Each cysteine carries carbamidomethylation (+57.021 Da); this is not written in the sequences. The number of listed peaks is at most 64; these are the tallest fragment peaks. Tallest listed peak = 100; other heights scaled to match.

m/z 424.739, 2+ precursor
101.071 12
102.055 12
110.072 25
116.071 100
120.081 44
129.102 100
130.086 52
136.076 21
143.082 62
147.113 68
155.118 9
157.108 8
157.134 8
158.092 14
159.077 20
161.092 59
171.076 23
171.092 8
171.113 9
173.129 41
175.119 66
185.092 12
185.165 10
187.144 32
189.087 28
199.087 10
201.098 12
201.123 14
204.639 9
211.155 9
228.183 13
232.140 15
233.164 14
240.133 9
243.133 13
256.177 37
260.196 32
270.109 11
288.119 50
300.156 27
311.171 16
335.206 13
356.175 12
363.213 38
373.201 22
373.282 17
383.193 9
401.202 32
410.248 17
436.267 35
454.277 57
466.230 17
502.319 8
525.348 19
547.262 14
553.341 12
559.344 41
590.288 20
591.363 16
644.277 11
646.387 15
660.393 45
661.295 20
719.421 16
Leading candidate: STTGELLK
Est. probability: 0.99
Modified residues: none | Matched intensity: 37% | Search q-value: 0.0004 | Source protein: YAG7-like dimerisation domain-containing protein (NCU03399, Q7RY12) | Organism: Neurospora crassa | Residues whose order the peaks leave open: S1-T2
Interpreted peaks:
101.071 12 unknown
102.055 12 imm. E
110.072 25 unknown
116.071 100 unknown
120.081 44 unknown
129.102 100 y1-18
130.086 52 y1-17
136.076 21 unknown
143.082 62 unknown
147.113 68 y1
155.118 9 unknown
157.108 8 unknown
157.134 8 unknown
158.092 14 unknown
159.077 20 unknown
161.092 59 a2
171.076 23 b2-18
171.092 8 unknown
171.113 9 unknown
173.129 41 unknown
175.119 66 unknown
185.092 12 unknown
185.165 10 unknown
187.144 32 unknown
189.087 28 b2
199.087 10 unknown
201.098 12 unknown
201.123 14 unknown
204.639 9 unknown
211.155 9 unknown
228.183 13 unknown
232.140 15 unknown
233.164 14 unknown
240.133 9 unknown
243.133 13 unknown
256.177 37 unknown
260.196 32 y2
270.109 11 internal TGE-18
288.119 50 internal TGE
300.156 27 internal GEL
311.171 16 unknown
335.206 13 unknown
356.175 12 unknown
363.213 38 unknown
373.201 22 unknown
373.282 17 y3
383.193 9 unknown
401.202 32 internal TGEL
410.248 17 unknown
436.267 35 unknown
454.277 57 unknown
466.230 17 unknown
502.319 8 y4
525.348 19 unknown
547.262 14 unknown
553.341 12 unknown
559.344 41 y5
590.288 20 unknown
591.363 16 unknown
644.277 11 unknown
646.387 15 unknown
660.393 45 y6
661.295 20 unknown
719.421 16 unknown

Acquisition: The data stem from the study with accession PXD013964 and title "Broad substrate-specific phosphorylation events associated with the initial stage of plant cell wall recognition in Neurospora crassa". The analysed material came from Neurospora crassa. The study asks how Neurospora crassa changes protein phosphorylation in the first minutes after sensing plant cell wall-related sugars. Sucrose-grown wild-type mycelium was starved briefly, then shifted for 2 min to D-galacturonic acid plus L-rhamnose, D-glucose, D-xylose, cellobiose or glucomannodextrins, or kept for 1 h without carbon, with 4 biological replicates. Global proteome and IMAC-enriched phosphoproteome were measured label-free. Conditions of this sample: strain: FGSC 2489; genotype: wild type; medium: Vogel's salts, pre-grown on 2% sucrose; treatment: glucomannodextrins; dose: 2 mM; time: 2 minute. The protease used was trypsin. Instrument used: Q Exactive.